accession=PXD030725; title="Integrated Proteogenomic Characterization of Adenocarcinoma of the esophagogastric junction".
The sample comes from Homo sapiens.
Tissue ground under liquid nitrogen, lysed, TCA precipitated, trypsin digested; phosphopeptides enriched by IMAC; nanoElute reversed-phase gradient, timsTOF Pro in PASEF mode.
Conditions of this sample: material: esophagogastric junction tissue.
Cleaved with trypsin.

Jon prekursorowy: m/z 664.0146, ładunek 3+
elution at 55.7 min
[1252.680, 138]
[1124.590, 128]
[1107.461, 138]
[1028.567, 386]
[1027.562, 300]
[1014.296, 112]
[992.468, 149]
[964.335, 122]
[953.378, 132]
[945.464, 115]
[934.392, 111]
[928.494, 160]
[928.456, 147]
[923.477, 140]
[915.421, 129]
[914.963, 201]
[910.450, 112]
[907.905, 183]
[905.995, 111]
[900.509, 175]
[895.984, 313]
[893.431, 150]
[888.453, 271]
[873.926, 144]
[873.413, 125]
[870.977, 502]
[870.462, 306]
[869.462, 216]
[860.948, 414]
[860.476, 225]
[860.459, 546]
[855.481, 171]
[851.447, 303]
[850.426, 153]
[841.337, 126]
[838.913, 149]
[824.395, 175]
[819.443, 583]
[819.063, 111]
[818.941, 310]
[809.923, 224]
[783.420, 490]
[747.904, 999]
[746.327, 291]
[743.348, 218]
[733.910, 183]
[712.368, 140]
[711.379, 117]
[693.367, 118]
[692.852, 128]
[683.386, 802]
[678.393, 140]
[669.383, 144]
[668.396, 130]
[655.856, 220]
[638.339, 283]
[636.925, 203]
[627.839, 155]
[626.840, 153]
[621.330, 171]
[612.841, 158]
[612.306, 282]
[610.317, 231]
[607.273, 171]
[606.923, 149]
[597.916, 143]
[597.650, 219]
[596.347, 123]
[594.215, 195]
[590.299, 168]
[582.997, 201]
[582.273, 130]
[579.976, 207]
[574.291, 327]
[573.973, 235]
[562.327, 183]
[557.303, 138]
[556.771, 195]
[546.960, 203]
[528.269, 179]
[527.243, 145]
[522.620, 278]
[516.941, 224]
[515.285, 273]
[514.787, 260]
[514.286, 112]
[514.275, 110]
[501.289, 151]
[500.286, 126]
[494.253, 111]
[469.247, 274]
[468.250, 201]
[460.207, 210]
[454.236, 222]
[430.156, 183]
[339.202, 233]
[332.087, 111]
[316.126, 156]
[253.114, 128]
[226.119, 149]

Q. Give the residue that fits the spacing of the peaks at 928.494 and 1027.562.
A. Between the peaks lies a gap of 99.068, matching valine (V), for which the residue mass is 99.068.

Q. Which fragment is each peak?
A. 747.904 b13 2+, 683.386 b12 2+, 819.443 b15 2+ 13C, 860.459 b16-H2O 2+, 783.420 b14 2+, 860.948 b16-NH3 2+, 1028.567 b9 13C, 895.984 b17-H2O 2+, 818.941 b15 2+, 1027.562 b9, 339.202 int(PQI), 610.317 int(PQIEAA), 809.923 b15-H2O 2+, 869.462 b16 2+, 607.273 y6-H2O, 621.330 b5, 928.494 b8, 626.840 b11 2+, 1252.680 b11, 253.114 y2, 945.464 y9-H2O, 514.286 b9 2+

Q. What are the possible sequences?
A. {"ELLQHHGLVPQIEAATAY": "99%"}

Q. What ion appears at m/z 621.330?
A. Peak at m/z 621.330, assigned b5: the first 5 residues (ELLQH), charge 1+.